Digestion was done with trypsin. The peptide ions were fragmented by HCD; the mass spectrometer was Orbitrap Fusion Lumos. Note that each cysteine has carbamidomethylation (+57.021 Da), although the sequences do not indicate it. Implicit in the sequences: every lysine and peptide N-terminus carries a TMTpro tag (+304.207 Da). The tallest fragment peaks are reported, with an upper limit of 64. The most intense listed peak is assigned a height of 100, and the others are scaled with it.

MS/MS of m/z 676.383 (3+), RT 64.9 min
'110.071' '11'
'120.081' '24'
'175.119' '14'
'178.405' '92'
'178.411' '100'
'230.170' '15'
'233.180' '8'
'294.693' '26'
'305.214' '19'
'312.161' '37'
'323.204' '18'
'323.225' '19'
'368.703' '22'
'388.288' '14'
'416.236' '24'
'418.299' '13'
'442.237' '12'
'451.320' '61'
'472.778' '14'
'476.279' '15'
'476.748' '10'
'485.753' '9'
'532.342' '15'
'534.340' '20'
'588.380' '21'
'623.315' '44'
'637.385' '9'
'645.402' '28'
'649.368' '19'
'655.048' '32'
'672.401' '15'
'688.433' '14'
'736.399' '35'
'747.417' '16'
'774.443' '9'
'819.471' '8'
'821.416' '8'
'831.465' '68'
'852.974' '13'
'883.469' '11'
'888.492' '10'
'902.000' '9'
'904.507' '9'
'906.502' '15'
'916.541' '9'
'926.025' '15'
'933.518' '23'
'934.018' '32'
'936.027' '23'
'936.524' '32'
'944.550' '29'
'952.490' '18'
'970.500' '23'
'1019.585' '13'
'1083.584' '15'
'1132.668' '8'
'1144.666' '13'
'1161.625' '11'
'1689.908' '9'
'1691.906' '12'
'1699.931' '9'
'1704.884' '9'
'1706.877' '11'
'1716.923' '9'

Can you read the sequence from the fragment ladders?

The 3+ precursor ion, m/z 676.383, has neutral mass 2026.127 Da.

Beginning at water plus a proton (19.018), read the y ions from the C-terminus:
y1 451.320: +432.302 = K(+304.21)
y2 588.380: +137.060 = H
y3 645.402: +57.022 = G
y4 774.443: +129.041 = E
y5 831.465: +57.022 = G
y6 944.550: +113.085 = L/I
y8 1144.666: +200.116 = a gap (could be L/I + S, or T + V, in either order)
Step from the last y ion to MH+: 882.47 = residues left unassigned

The b series is read from the N-terminus and starts from a proton (1.007):
b2 476.279: +475.272 = a gap (could be G + N, after taking off the terminal +304.21, in either order)
b3 623.315: +147.036 = M(+15.99)
b4 736.399: +113.084 = L/I
b5 883.469: +147.070 = F
b6 970.500: +87.031 = S
b7 1083.584: +113.084 = L/I

Reading, N- to C-terminus: <475.272>M(+15.99)LFSLLGEGHK (unresolved stretches are given as masses). I and L are not distinguished.

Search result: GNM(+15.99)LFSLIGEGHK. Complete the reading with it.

475.272: (+304.21)-GN, 475.272 by calculation
Its calculated mass is 2026.117 Da, and the precursor gives 2026.127.

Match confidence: 90%
Peak identities:
451.320  y1
588.380  y2
294.693  y2^2
645.402  y3
323.204  y3^2
774.443  y4
831.465  y5
416.236  y5^2
944.550  y6
472.778  y6^2
1144.666  y8
476.279  b2
623.315  b3
736.399  b4
883.469  b5
970.500  b6
1083.584  b7
672.401  b4-CH4SO
819.471  b5-CH4SO
906.502  b6-CH4SO
952.490  b6-H2O
1019.585  b7-CH4SO
1132.668  b8-CH4SO
655.048  precursor-CH4SO^3
110.071  H immonium
120.081  F immonium
305.214  intact tag